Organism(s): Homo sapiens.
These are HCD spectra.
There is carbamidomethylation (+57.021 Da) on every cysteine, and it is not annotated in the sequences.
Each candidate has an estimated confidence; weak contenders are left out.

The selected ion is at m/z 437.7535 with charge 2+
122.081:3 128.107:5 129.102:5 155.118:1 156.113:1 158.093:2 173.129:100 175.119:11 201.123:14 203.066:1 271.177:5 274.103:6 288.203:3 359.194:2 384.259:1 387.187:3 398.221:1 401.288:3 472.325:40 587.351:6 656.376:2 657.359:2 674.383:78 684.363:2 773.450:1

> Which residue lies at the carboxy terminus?
R, arginine.

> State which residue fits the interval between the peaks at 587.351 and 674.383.
It works out to 87.032, which fits serine (S) (residue mass 87.032).

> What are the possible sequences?
TVSDAILR
Reliability: almost certain
Next best: none

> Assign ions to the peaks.
175.119 -> y1, 288.203 -> y2, 401.288 -> y3, 472.325 -> y4, 587.351 -> y5, 674.383 -> y6, 773.450 -> y7, 201.123 -> b2, 158.093 -> y1-NH3, 271.177 -> y2-NH3, 384.259 -> y3-NH3, 656.376 -> y6-H2O, 657.359 -> y6-NH3, 173.129 -> a2, 203.066 -> internal SD, 274.103 -> internal SDA, 387.187 -> internal SDAI

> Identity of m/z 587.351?
m/z 587.351 is assigned as y5, that is, the last 5 residues (DAILR), charge 1+.